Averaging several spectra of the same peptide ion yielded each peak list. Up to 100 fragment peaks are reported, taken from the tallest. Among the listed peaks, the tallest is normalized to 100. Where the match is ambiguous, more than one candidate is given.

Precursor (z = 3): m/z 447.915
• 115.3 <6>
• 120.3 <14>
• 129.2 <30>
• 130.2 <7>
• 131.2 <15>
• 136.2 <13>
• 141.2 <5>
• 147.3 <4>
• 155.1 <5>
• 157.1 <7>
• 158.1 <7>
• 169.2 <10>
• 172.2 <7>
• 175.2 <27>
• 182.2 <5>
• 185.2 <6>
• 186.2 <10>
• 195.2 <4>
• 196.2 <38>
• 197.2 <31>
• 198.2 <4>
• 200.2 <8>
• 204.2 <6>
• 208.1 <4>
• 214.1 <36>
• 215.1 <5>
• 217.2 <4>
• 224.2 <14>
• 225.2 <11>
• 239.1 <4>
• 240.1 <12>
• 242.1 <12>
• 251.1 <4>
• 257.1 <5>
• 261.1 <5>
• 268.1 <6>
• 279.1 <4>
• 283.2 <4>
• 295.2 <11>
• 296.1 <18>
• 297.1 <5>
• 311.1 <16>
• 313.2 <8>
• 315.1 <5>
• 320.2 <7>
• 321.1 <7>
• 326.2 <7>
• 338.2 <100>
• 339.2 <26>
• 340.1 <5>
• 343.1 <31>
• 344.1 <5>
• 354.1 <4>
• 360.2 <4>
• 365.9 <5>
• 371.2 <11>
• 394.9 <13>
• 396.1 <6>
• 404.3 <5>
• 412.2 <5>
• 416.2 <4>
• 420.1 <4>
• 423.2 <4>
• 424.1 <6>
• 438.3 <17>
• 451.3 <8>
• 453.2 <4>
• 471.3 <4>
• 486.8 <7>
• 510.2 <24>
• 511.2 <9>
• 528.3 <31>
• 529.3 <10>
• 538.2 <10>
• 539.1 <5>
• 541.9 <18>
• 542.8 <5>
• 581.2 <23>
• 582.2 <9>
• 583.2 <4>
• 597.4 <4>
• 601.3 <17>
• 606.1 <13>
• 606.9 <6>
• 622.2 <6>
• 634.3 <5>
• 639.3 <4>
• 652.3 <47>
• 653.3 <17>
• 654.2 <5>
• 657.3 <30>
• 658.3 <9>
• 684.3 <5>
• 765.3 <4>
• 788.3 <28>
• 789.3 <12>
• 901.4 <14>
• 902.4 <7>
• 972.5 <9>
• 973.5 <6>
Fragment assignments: 175.2 (y1 +R), 343.1 (y3 +PA), 471.3 (y4 +K), 528.3 (y5 +G), 657.3 (y6 +E), 788.3 (y7 +M), 394.9 (y7++), 901.4 (y8 +L), 451.3 (y8++), 972.5 (y9 +A), 486.8 (y9++), 242.1 (b2 +IQ), 453.2 (y4-H2O), 510.2 (y5-H2O), 541.9 (y10-H2O++), 224.2 (b2-H2O), 423.2 (b4-H2O), 424.1 (b4-NH3), 214.1 (a2), 511.2 (y5-H2O M+1), 529.3 (y5 M+1), 658.3 (y6 M+1), 789.3 (y7 M+1), 902.4 (y8 M+1), 973.5 (y9 M+1)
Leading candidate: IQQALMEGKPAR, probability 99%
Chemical formula: C57H100N18O17S
Calculated mass: 1340.7235 Da
Intensity explained: 32%
Residues the ladder does not order: I1-Q2, P10-A11

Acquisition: Organism(s): Zea mays. Fragmentation: HCD. Fragment tolerance: 0.5 m/z.